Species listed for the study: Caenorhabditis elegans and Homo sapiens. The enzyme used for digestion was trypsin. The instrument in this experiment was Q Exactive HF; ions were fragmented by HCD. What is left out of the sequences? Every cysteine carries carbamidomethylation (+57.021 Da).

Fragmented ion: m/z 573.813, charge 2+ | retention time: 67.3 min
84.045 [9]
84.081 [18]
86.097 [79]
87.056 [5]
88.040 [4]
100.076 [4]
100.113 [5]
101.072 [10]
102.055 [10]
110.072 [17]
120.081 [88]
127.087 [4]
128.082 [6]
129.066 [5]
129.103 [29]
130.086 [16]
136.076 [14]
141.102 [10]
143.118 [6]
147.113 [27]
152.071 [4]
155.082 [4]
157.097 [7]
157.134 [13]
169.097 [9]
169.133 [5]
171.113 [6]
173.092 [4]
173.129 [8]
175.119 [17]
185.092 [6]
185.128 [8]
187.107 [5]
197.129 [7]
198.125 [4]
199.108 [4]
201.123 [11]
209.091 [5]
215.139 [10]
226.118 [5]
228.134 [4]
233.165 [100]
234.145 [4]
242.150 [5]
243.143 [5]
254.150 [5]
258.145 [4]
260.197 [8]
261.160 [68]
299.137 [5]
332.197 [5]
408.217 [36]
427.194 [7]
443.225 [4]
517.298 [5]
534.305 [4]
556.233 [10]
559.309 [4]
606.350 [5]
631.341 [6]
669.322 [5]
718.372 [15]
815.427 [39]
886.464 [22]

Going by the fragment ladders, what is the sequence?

The precursor ion at m/z 573.813 carries charge 2+, so its neutral mass is 1145.611 Da.

y series read C-terminus first; origin at water plus a proton (19.018):
y1 147.113: +128.095 = K
y2 260.197: +113.084 = L/I
y4 517.298: +257.101 = a gap that could be A + W, or C(+57.02) + P, or E + Q
y5 631.341: +114.043 = N
y6 718.372: +87.031 = S
y7 815.427: +97.055 = P
y8 886.464: +71.037 = A
From the last y ion to the whole peptide (MH+): 260.15 = a gap that could be F + L/I

b ions: N-terminus first, starting mass one proton (1.007):
b2 261.160: +260.153 = a gap that could be F + L/I
b3 332.197: +71.037 = A

These singly charged ions give only part of the sequence: (260.153 Da)APSN(257.101 Da)LK. Leu and Ile weigh the same, so both are written L.

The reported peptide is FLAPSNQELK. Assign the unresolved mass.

FL weighs 260.152, for the gap of 260.153.
QE weighs 257.101, for the gap of 257.101.
The peptide's calculated mass is 1145.608 Da.

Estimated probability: 0.99
Interpreted peaks: {"84.045": "immonium E-H2O", "84.081": "immonium K-NH3", "86.097": "immonium L/I", "87.056": "immonium N", "101.072": "immonium Q", "102.055": "immonium E", "120.081": "immonium F", "129.103": "y1-H2O", "130.086": "y1-NH3", "141.102": "int. AP-CO", "147.113": "y1", "157.097": "int. PS-CO", "157.134": "int. LA-CO", "169.097": "int. AP", "185.092": "int. PS", "185.128": "int. LA", "233.165": "a2", "260.197": "y2", "261.160": "b2", "299.137": "int. PSN", "332.197": "b3", "408.217": "y7++", "427.194": "int. PSNQ", "517.298": "y4", "556.233": "int. PSNQE", "631.341": "y5", "669.322": "int. PSNQEL", "718.372": "y6", "815.427": "y7", "886.464": "y8"}